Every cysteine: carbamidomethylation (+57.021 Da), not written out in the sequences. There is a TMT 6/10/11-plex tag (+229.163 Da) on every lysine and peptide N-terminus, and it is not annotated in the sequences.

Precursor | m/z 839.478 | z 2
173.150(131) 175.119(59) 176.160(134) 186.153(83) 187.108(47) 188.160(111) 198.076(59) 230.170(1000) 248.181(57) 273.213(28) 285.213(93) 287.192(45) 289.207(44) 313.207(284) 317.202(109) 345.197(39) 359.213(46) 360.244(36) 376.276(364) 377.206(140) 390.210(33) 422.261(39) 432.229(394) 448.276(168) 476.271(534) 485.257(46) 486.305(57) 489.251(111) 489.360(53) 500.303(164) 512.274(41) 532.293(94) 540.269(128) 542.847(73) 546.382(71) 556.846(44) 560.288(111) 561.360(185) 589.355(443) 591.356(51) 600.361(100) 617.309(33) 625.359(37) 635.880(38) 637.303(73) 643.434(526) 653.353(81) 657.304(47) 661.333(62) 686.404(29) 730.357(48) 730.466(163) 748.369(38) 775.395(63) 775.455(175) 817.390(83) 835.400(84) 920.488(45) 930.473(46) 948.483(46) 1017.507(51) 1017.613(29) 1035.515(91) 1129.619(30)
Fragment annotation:
y1	376.276
y2	489.360
y3	546.382
y4	643.434
y5	730.466
y8	1017.613
b1	317.202
b2	432.229
b3	489.251
b4	560.288
b5	661.333
b6	748.369
b7	835.400
b8	948.483
b9	1035.515
y8-H2O++	500.303
b6-H2O	730.357
b7-H2O	817.390
b8-H2O	930.473
b9-H2O	1017.507
a1	289.207
a4	532.293
a8	920.488
intact tag	230.170
Best match: SDGATSSISPGLK
Assignment confidence: 99%
Molecular formula: C66[13C]8H126N16[15N]2O25; Theoretical neutral mass: 1676.9351 Da; Matched intensity: 49%; Source protein: Oxygen-evolving enhancer protein 1 of photosystem II (PSBO_2, R1D369); Neutral mass: 1676.941 Da; Termini: one end was not made by the enzyme

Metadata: Species sampled: Emiliania huxleyi. Protein digestion was performed with trypsin. Instrument used: Q Exactive HF. Fragmentation used: HCD.